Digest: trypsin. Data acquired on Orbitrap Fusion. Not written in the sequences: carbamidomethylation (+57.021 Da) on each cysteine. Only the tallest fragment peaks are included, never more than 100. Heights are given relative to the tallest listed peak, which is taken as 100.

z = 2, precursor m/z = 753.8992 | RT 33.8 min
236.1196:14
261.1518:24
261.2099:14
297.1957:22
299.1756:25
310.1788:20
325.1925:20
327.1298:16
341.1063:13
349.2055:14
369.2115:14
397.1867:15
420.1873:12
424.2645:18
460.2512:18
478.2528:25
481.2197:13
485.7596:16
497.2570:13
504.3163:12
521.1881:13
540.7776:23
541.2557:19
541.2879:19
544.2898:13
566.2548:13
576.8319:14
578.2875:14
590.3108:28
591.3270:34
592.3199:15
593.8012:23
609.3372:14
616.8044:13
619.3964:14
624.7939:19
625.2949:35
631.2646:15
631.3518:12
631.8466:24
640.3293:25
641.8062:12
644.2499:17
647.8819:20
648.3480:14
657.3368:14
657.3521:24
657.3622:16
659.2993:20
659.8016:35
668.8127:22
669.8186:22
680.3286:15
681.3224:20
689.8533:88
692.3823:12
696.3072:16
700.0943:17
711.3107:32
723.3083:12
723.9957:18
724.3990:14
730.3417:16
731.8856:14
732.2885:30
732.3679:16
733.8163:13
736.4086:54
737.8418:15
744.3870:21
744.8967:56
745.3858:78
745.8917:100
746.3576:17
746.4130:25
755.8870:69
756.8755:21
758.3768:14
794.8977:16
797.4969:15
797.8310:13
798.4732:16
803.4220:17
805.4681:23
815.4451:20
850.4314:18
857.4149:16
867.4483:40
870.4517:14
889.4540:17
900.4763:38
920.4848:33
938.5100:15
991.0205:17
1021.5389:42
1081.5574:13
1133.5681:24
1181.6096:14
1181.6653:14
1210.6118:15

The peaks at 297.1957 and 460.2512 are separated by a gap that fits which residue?
The step is 163.0555; tyrosine (Y) has residue mass 163.0633 and matches it.

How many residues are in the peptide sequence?
The peptide is 12 residues long.

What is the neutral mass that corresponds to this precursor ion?
With 1.00728 as the proton mass, (m/z − 1.00728) × 2 = 1505.784 Da.

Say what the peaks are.
* 261.1518 = y2
* 900.4763 = y7
* 1210.6118 = y9
* 689.8533 = y11++
* 297.1957 = b3
* 460.2512 = b4
* 857.4149 = b7
* 1133.5681 = b9
* 744.8967 = precursor-H2O++
* 745.3858 = precursor-NH3++
* 745.8917 = precursor-NH3++ isotope

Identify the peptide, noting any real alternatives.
{"KPAYFSYYLLNK": "98%"}

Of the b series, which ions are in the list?
b3, b4, b7 and b9.